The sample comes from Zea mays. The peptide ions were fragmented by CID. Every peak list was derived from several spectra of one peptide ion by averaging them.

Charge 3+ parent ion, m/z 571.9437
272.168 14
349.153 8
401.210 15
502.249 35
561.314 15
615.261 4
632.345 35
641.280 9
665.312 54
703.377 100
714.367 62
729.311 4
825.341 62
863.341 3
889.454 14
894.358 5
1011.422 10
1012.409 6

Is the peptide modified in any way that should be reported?
Yes, record carbamidomethylation on C10.

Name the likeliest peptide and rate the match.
{"PGHGVLAAWC(cam)YTEPR": "high, 99%"}

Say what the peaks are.
y2	272.168
b4	349.153
y3	401.210
y4	502.249
b6	561.314
b7	632.345
y5	665.312
b8	703.377
y6	825.341
b9	889.454
y7	1011.422
y7 13C	1012.409

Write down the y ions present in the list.
y2, y3, y4, y5, y6 and y7.

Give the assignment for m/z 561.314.
Peak at m/z 561.314, assigned b6: the first 6 residues (PGHGVL), charge 1+.